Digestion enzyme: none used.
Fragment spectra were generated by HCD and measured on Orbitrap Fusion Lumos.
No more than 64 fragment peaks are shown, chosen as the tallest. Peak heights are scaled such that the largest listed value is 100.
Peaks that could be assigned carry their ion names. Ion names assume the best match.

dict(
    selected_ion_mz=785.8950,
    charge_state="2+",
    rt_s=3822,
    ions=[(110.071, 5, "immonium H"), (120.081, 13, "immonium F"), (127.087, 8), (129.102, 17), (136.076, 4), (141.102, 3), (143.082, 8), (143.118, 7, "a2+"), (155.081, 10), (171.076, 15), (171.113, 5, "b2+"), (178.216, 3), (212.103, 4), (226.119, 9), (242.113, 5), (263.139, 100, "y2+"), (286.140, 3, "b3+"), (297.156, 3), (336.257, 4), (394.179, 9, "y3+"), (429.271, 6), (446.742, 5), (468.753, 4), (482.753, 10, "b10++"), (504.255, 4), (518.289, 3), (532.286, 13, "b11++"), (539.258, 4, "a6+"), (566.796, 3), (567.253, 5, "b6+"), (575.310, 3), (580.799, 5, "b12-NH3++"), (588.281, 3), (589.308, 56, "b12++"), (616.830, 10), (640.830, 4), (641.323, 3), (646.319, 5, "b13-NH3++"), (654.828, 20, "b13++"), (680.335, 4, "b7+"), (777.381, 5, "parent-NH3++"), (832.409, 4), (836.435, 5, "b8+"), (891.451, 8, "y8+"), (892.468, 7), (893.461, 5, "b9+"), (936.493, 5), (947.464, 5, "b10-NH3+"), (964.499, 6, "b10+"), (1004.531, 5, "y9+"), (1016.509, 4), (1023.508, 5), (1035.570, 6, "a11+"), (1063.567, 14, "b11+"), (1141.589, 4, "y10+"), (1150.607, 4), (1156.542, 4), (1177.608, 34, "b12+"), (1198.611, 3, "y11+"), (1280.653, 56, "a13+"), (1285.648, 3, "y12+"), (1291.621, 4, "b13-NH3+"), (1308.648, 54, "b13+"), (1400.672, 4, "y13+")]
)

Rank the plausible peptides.
GLDSGHIRGAVNMPF
Confidence: 99%
Close rivals: none in contention

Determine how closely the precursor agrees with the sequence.
Error in ppm: +2.1 (calculated m/z 785.8934).

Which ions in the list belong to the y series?
y2, y3, y8, y9, y10, y11, y12 and y13.

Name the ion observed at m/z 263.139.
The ion at m/z 263.139 is y2+, corresponding to the last 2 residues (PF), charge 1+.